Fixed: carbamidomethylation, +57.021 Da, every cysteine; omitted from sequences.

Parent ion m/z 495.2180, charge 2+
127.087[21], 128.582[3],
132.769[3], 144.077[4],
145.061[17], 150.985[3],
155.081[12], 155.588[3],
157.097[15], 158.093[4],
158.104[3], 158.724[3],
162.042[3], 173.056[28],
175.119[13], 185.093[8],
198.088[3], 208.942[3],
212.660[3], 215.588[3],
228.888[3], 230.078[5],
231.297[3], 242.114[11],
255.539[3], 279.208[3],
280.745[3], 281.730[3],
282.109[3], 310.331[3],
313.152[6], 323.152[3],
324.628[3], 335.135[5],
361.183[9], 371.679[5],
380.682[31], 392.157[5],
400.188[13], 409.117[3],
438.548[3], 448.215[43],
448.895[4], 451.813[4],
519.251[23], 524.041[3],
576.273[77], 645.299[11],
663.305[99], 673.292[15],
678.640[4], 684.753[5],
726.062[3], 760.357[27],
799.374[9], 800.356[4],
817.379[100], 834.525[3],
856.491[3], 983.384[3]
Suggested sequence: [+43.0058]-Q[+0.9840]GPSGASGER
Conf.: almost certain
PTMs: carbamylation on the N-terminus and deamidation on Q1 | Formula: C37H60N14O18 | Theoretical neutral mass: 988.4210 Da | Mass error: +0.4 ppm | Taxon: Homo sapiens
Peak identities: 817.379: y9 | 663.305: y7 | 576.273: y6 | 448.215: y4 | 380.682: y8++ | 173.056: b1 | 760.357: y8 | 519.251: y5 | 127.087: int GP-CO | 145.061: a1 | 157.097: int PS-CO | 400.188: y9-H2O++ | 175.119: y1 | 155.081: int GP | 242.114: int GPS | 645.299: y7-H2O | 361.183: y3 | 799.374: y9-H2O | 185.093: int PS | 313.152: int PSGA | 371.679: y8-H2O++ | 230.078: b2 | 800.356: y9-NH3 | 158.093: y1-NH3 | 323.152: y7-H2O++

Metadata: The sample was prepared from Homo sapiens. Sample conditions: clinical group: histologically normal; time: adult; material: esophagus; extract: basic reversed-phase peptide fractionation; method: basic reversed-phase fractionation, LTQ Orbitrap Elite; fraction: 20. Proteins were proteolysed with trypsin. Which fragmentation method? HCD.